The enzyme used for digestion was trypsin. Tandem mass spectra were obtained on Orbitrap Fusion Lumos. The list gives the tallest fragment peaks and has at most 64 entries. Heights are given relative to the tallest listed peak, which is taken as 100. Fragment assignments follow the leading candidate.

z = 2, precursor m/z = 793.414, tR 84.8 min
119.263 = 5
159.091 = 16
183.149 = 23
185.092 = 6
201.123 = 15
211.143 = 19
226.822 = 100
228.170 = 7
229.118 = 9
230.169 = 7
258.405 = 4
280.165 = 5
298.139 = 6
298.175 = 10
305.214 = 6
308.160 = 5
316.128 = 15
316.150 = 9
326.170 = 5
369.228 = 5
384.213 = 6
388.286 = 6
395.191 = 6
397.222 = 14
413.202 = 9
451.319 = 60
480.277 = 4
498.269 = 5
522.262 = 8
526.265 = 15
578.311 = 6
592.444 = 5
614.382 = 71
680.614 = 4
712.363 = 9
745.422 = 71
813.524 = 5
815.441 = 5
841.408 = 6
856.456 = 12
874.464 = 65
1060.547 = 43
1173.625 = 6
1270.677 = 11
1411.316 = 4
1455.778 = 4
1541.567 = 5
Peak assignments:
451.32  y(1)
614.38  y(2)
745.42  y(3)
874.46  y(4)
1060.55  y(5)
1173.63  y(6)
1270.68  y(7)
229.12  b(2)
316.15  b(3)
413.20  b(4)
712.36  b(6)
841.41  b(7)
856.46  y(4)-H2O
522.26  y(5)-NH3²⁺
578.31  y(6)-H2O²⁺
298.14  b(3)-H2O
395.19  b(4)-H2O
201.12  a(2)
183.15  internal PL-CO
185.09  internal SP
211.14  internal PL
280.17  internal LSP-H2O
298.18  internal LSP
316.13  internal WE
397.22  internal PLW
526.27  internal PLWE
159.09  immonium W
305.21  cleaved tag
Rank 1: DLSPLWEMYK(+304.21) (very high)
Calculated monoisotopic mass: 1584.8183 Da
Matched intensity: 74%
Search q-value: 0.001
Observed mass: 1584.813 Da